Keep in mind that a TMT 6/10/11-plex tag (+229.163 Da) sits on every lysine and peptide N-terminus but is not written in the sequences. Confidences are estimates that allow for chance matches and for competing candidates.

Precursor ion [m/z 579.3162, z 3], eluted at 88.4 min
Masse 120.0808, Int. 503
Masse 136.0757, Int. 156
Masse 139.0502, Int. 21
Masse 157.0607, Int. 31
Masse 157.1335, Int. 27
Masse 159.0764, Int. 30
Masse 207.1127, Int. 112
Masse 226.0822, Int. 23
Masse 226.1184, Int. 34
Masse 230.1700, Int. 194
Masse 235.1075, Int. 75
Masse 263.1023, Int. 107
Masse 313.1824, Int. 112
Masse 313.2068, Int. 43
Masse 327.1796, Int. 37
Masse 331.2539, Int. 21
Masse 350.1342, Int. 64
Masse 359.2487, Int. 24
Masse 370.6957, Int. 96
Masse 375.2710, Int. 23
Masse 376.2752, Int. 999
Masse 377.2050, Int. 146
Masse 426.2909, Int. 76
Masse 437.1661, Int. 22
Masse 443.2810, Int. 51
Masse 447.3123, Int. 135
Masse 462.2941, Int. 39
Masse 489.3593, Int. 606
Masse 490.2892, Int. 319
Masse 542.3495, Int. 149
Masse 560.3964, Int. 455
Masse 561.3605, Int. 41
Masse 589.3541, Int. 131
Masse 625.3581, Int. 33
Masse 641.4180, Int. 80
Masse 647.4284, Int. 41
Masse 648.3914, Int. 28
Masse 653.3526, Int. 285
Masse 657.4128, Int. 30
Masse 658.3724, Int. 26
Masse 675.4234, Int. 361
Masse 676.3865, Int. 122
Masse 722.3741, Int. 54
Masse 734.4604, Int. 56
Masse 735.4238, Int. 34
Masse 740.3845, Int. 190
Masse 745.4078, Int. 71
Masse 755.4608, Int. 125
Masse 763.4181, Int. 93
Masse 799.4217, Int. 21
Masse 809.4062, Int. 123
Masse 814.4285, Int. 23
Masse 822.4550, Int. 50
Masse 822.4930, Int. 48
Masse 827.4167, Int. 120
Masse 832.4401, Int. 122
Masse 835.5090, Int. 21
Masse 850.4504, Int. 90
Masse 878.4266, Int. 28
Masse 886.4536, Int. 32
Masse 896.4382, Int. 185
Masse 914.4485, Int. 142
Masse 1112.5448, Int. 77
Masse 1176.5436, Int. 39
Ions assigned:
376.2752	y1
489.3593	y2
560.3964	y3
675.4234	y4
822.4930	y5
377.2050	b1
490.2892	b2
653.3526	b3
740.3845	b4
827.4167	b5
914.4485	b6
1176.5436	b8
359.2487	y1-NH3
657.4128	y4-H2O
426.2909	b2-CH4SO
589.3541	b3-CH4SO
676.3865	b4-CH4SO
722.3741	b4-H2O
763.4181	b5-CH4SO
809.4062	b5-H2O
850.4504	b6-CH4SO
896.4382	b6-H2O
1112.5448	b8-CH4SO
462.2941	a2
625.3581	a3
799.4217	a5
886.4536	a6
207.1127	int. SF-CO
235.1075	int. SF
263.1023	int. FD
350.1342	int. SFD
437.1661	int. SSFD
120.0808	Imm-F
136.0757	Imm-Y
230.1700	cleaved tag
ID: M[Oxidation]LYSSSFDALK - 0.99
Calculated monoisotopic mass: 1734.9268 Da; Bonds covered: 10 of 10; Source protein: Cofilin/actin-depolymerizing factor homolog (tsr, P45594); Location: 105-115; Organism: Drosophila melanogaster

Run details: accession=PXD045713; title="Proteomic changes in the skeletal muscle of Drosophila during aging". The sample originates from Drosophila melanogaster. The digesting enzyme was trypsin. Mass spectrometer Orbitrap Fusion, fragmentation HCD.